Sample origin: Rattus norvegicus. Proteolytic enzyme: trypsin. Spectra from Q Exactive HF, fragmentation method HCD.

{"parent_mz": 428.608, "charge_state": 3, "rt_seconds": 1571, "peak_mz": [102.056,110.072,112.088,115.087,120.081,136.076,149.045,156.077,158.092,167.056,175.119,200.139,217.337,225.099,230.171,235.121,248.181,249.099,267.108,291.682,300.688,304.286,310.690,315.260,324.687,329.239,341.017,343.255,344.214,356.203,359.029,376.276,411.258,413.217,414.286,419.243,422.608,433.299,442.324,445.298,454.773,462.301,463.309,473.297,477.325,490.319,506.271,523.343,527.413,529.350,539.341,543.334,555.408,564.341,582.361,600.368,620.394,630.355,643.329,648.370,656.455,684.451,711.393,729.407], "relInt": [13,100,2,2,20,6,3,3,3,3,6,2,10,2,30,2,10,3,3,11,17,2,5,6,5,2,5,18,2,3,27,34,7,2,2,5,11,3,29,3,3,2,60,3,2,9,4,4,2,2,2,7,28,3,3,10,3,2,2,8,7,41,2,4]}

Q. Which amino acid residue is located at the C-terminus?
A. Lysine, written K.

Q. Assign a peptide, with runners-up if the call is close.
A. (tmt)-LVLEHSK(tmt)
Probability correct: 0.99

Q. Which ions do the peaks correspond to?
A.
- y1, 376.28
- y2, 463.31
- y3, 600.37
- y3++, 300.69
- y4, 729.41
- b1, 343.26
- b2, 442.32
- b3, 555.41
- b4, 684.45
- b5++, 411.26
- b6++, 454.77
- y2-H2O, 445.30
- y3-H2O, 582.36
- y3-H2O++, 291.68
- y4-H2O, 711.39
- y4-H2O++, 356.20
- a1, 315.26
- a3, 527.41
- a4, 656.46
- precursor-H2O+++, 422.61
- HS internal, 225.10
- EH-H2O internal, 249.10
- EH internal, 267.11
- Imm-E, 102.06
- Imm-H, 110.07
- cleaved tag, 230.17

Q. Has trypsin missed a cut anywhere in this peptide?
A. No site was missed.

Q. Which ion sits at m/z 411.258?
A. m/z 411.258: b5++, the first 5 residues (LVLEH), charge 2+.